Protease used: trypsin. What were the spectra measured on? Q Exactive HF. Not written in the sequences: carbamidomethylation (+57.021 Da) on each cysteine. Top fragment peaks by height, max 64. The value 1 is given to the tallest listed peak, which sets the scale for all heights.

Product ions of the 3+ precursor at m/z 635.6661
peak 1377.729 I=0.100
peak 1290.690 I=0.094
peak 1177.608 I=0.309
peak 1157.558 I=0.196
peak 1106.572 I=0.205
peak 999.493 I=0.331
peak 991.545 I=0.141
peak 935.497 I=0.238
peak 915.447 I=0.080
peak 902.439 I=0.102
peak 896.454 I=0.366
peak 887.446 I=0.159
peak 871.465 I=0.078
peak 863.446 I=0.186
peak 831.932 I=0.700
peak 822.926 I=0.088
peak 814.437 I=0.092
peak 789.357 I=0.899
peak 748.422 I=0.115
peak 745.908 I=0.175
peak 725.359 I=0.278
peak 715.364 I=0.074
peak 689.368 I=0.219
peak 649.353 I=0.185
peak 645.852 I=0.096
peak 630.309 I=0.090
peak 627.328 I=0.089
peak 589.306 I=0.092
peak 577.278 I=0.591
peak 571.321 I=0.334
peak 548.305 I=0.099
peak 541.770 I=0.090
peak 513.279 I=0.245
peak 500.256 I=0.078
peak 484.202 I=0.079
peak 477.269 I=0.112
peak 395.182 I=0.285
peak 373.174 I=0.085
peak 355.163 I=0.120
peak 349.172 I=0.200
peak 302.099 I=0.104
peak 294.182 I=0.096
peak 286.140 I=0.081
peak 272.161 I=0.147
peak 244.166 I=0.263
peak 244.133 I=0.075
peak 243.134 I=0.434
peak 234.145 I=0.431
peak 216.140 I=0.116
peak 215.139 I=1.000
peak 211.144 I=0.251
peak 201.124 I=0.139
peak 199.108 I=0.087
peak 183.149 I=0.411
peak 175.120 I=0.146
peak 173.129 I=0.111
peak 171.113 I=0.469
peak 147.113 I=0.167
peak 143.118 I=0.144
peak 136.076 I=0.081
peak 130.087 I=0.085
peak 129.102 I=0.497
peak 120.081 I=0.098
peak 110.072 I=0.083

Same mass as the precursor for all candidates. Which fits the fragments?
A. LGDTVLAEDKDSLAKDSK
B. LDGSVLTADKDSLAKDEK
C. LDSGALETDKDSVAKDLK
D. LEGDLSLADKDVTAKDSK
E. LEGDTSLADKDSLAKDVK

Choose D, LEGDLSLADKDVTAKDSK. Count of matched b and y ions: 13 for A, 4 for B, 3 for C, 20 for D and 5 for E.

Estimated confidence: firm
Marked peaks: 215.139 a2, 831.932 y16 2+, 129.102 y1-H2O, 243.134 b2, 234.145 y2, 896.454 y17 2+, 1177.608 y11, 689.368 y13 2+, 1106.572 y10, 349.172 y3, 863.446 y8, 649.353 y6, 745.908 y14 2+, 147.113 y1, 887.446 y17-H2O 2+, 272.161 a3, 991.545 y9, 201.124 int(LS), 748.422 y7, 477.269 y4, 173.129 int(LS-CO), 302.099 int(EGD), 1377.729 y13, 548.305 y5, 645.852 y12 2+, 1290.690 y12, 589.306 y11 2+, 822.926 y16-H2O 2+, 373.174 int(GDLS), 130.087 y1-NH3, 286.140 int(GDL)